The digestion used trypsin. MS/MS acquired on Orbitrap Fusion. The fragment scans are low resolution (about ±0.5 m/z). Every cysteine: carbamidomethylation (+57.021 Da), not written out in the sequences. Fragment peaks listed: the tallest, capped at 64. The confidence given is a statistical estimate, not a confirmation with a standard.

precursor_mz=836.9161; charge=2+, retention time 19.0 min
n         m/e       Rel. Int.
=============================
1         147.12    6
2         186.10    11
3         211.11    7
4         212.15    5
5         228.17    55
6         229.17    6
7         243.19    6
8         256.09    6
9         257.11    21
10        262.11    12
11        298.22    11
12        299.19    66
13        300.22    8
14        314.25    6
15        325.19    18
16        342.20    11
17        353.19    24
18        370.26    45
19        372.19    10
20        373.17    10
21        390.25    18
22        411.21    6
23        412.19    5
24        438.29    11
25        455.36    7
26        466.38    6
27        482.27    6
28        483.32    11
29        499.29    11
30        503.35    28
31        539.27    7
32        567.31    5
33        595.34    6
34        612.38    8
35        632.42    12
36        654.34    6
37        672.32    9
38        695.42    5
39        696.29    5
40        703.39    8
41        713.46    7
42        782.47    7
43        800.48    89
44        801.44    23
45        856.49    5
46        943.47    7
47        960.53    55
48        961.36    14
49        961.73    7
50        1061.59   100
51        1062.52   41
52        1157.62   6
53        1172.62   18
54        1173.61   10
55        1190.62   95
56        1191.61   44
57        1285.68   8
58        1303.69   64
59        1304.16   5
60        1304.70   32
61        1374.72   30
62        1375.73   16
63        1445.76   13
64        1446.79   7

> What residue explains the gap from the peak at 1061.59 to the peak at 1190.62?
The step is 129.03; glutamate (E) has residue mass 129.04 and matches it.

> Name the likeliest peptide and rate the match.
LNAALETCPAEIQDK
Confidence: secure, 99%
Next best: nothing close

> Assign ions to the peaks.
- y1, 147.12
- y2, 262.11
- y3, 390.25
- y4, 503.35
- y5, 632.42
- y6, 703.39
- y7, 800.48
- y8, 960.53
- y9, 1061.59
- y10, 1190.62
- y11, 1303.69
- y12, 1374.72
- y13, 1445.76
- b2, 228.17
- b3, 299.19
- b4, 370.26
- b5, 483.32
- b6, 612.38
- b7, 713.46
- y3-H2O, 372.19
- y3-NH3, 373.17
- y7-H2O, 782.47
- y8-NH3, 943.47
- y10-H2O, 1172.62
- y11-H2O, 1285.68
- b2-NH3, 211.11
- b4-NH3, 353.19
- b5-NH3, 466.38
- b6-NH3, 595.34
- b7-H2O, 695.42
- b7-NH3, 696.29
- b8-NH3, 856.49
- a4, 342.20
- a5, 455.36
- y7 M+1, 801.44
- y8 M+1, 961.36
- y9 M+1, 1062.52
- y10 M+1, 1191.61
- y12 M+1, 1375.73
- y13 M+1, 1446.79

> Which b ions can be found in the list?
b2, b3, b4, b5, b6 and b7.